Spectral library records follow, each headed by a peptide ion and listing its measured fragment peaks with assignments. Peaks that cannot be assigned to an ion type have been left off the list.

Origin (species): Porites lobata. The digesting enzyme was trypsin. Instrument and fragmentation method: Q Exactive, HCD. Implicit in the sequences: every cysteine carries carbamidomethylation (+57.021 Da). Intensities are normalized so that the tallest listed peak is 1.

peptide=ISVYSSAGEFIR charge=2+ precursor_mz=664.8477
120.081 ... 0.26 "immonium F"
136.076 ... 0.68 "immonium Y"
159.113 ... 0.11 "internal-SV-28"
173.128 ... 0.25 "a2"
175.119 ... 0.23 "y1"
183.113 ... 0.21 "b2-18"
187.108 ... 0.09 "internal-SV"
201.123 ... 0.58 "b2"
235.144 ... 0.28 "internal-VY-28"
263.139 ... 0.15 "internal-VY"
282.181 ... 0.69 "b3-18"
300.192 ... 0.19 "b3"
435.267 ... 0.13 "y3"
621.335 ... 0.31 "y5"
692.375 ... 0.21 "y6"
779.405 ... 0.47 "y7"
866.436 ... 1.00 "y8"
1029.499 ... 0.98 "y9"
1128.568 ... 0.22 "y10"
1215.599 ... 0.20 "y11"
Certainty: firm, 99%

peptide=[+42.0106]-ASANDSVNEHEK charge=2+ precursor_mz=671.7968
114.055 ... 0.24 "b1"
129.102 ... 0.13 "y1-18"
131.082 ... 0.39 "internal-SA-28"
147.113 ... 0.20 "y1"
159.076 ... 0.38 "internal-SA"
183.076 ... 0.63 "b2-18"
186.087 ... 0.14 "internal-AN"
201.087 ... 1.00 "b2"
230.077 ... 0.22 "internal-ND"
244.093 ... 0.35 "internal-NE"
254.113 ... 0.96 "b3-18"
258.145 ... 0.15 "y2-18"
272.124 ... 0.31 "b3"
273.118 ... 0.16 "internal-SAN"
276.155 ... 0.23 "y2"
301.114 ... 0.13 "internal-AND"
388.146 ... 0.26 "internal-SAND"
413.214 ... 0.49 "y3"
536.239 ... 0.25 "y9(2+)"
542.256 ... 0.17 "y4"
571.756 ... 0.15 "y10(2+)"
606.759 ... 0.15 "y11-17(2+)"
615.274 ... 0.36 "y11(2+)"
656.299 ... 0.61 "y5"
755.368 ... 0.35 "y6"
842.399 ... 0.78 "y7"
957.426 ... 0.64 "y8"
1054.443 ... 0.29 "y9-17"
1071.470 ... 0.70 "y9"
1142.507 ... 0.17 "y10"
Certainty: firm, 99%

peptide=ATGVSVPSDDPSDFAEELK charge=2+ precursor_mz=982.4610
173.092 ... 0.05 "b2"
212.103 ... 0.12 "b3-18"
230.113 ... 0.05 "b3"
240.134 ... 0.05 "internal-TGV-18"
258.145 ... 0.04 "internal-TGV"
301.187 ... 0.16 "a4"
329.182 ... 0.09 "b4"
383.229 ... 0.05 "internal-VSVP"
398.203 ... 0.40 "b5-18"
415.146 ... 0.07 "internal-PSDD"
416.214 ... 0.10 "b5"
487.287 ... 0.08 "a6"
497.272 ... 0.22 "b6-18"
515.283 ... 0.08 "b6"
589.319 ... 0.03 "y5"
725.322 ... 0.15 "y13(2+)"
736.387 ... 0.10 "y6"
1035.499 ... 0.38 "y9"
1150.525 ... 0.07 "y10"
1352.584 ... 0.04 "y12"
1431.626 ... 0.06 "y13-18"
1449.637 ... 1.00 "y13"
1548.705 ... 0.04 "y14"
1635.738 ... 0.07 "y15"
Certainty: firm, 99%

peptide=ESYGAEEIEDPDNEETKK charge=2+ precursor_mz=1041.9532
259.092 ... 0.11 "internal-EE"
362.134 ... 0.09 "b3-18"
376.255 ... 0.09 "y3"
387.151 ... 0.08 "internal-GAEE"
419.156 ... 0.21 "b4-18"
490.193 ... 0.18 "b5-18"
505.297 ... 0.06 "y4"
508.204 ... 0.07 "b5"
619.235 ... 0.15 "b6-18"
637.247 ... 0.07 "b6"
748.278 ... 0.12 "b7-18"
748.382 ... 0.15 "y6"
766.288 ... 0.13 "b7"
852.383 ... 0.10 "y15(2+)"
861.361 ... 0.07 "b8-18"
879.372 ... 0.07 "b8"
933.914 ... 0.09 "y16(2+)"
942.452 ... 0.05 "y8-18"
960.462 ... 1.00 "y8"
1032.947 ... 0.15 "p-18(2+)"
1075.489 ... 0.26 "y9"
1123.442 ... 0.08 "b10"
1186.519 ... 0.07 "y10-18"
1204.532 ... 0.33 "y10"
1317.617 ... 0.22 "y11"
1446.657 ... 0.14 "y12"
1575.702 ... 0.12 "y13"
Certainty: firm, 99%

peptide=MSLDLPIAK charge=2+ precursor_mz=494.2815
70.066 ... 0.04 "immonium P"
84.081 ... 0.01 "immonium K-17"
86.097 ... 0.33 "immonium L/I"
104.053 ... 1.00 "immonium M"
129.102 ... 0.04 "y1-18"
147.113 ... 0.06 "y1"
183.149 ... 0.06 "internal-LP-28"
191.085 ... 0.37 "a2"
200.139 ... 0.03 "y2-18"
201.069 ... 0.09 "b2-18"
201.123 ... 0.06 "y2-17"
211.144 ... 0.05 "internal-LP"
218.150 ... 0.14 "y2"
219.080 ... 0.25 "b2"
229.118 ... 0.03 "internal-LD"
282.181 ... 0.09 "internal-PIA"
314.153 ... 0.07 "b3-18"
316.150 ... 0.07 "internal-SLD"
326.171 ... 0.03 "internal-DLP"
331.234 ... 0.02 "y3"
428.287 ... 0.38 "y4"
439.255 ... 0.03 "internal-LDLP"
541.371 ... 0.26 "y5"
656.398 ... 0.21 "y6"
769.482 ... 0.20 "y7"
856.514 ... 0.26 "y8"
Certainty: firm, 99%